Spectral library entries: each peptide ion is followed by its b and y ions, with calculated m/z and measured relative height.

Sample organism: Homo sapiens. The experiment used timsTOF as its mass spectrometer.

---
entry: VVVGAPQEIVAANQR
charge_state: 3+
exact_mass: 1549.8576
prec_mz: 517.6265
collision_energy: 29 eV
MZ: [386.2272, 417.2205, 426.2711, 488.2576, 523.3239, 559.2947, 563.3042, 598.8228, 651.3824, 658.3631, 676.8677, 771.4471, 780.4250, 893.5091, 900.4897, 992.5775, 1028.5483, 1125.6011]
i: [27, 39, 15, 65, 20, 83, 16, 8, 18, 100, 43, 16, 26, 11, 27, 15, 15, 33]
annotation: ["y7²⁺", "y3", "b5", "y4", "b6", "y5", "y10²⁺", "y11²⁺", "b7", "y6", "y13²⁺", "y7", "b8", "b9", "y8", "b10", "y9", "y10"]

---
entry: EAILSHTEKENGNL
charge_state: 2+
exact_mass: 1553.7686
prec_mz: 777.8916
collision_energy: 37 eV
MZ: [314.1711, 417.2092, 427.2551, 514.2871, 803.3893, 881.4363, 904.4371, 1009.5313, 1041.4960, 1128.5280, 1241.6121]
i: [68, 43, 61, 36, 60, 33, 100, 51, 80, 33, 44]
annotation: ["b3", "y4", "b4", "b5", "y7", "b8", "y8", "b9", "y9", "y10", "y11"]

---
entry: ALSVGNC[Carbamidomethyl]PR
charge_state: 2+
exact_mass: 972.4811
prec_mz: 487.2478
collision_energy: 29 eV
MZ: [272.1605, 272.1717, 371.2289, 603.2668, 702.3239, 702.3351]
i: [62, 100, 54, 22, 11, 65]
annotation: ["b3", "y2", "b4", "y5", "b7", "y6"]